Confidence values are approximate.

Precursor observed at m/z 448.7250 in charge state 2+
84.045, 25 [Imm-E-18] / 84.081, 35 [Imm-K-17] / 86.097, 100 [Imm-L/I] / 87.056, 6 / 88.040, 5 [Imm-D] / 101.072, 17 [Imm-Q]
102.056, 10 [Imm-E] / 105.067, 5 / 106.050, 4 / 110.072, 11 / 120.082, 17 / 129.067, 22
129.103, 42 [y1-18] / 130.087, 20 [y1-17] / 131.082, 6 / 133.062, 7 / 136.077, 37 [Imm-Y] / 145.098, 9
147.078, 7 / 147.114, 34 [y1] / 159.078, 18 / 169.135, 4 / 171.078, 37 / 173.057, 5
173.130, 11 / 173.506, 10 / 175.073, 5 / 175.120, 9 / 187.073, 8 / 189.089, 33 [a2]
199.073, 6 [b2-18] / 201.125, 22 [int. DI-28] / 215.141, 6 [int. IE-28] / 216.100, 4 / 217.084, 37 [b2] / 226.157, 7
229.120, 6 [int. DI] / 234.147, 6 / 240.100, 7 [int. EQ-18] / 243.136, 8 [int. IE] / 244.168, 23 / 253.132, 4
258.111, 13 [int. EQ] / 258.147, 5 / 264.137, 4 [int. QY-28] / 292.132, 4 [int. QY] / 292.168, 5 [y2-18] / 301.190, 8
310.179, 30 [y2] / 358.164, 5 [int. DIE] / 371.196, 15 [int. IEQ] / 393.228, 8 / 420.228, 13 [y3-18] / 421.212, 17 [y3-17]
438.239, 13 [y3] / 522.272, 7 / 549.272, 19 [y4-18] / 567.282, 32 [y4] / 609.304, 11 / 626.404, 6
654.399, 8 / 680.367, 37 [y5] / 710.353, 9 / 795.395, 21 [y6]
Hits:
#1 TDIEQYK (confidence 0.99)
Formula: C39H61N9O15
Calculated mass: 895.4287 Da
Precursor error: +7.5 ppm
Share of listed intensity explained: 69%
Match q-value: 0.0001
Organism: Saccharomyces cerevisiae
Measured neutral mass: 895.435 Da
Likely co-fragmented peptide: DATSEAFR, charge 2, m/z 448.71; its peaks: y1 175.120, b2 187.073, y3 393.228, y4 522.272, y5 609.304, y6 710.353

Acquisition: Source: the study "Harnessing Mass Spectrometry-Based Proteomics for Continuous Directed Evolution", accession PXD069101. Sample from Saccharomyces cerevisiae. Sample details: method: nano C18 LC, Orbitrap Fusion DDA, label-free. Proteolysis: trypsin. Fragmentation used: HCD.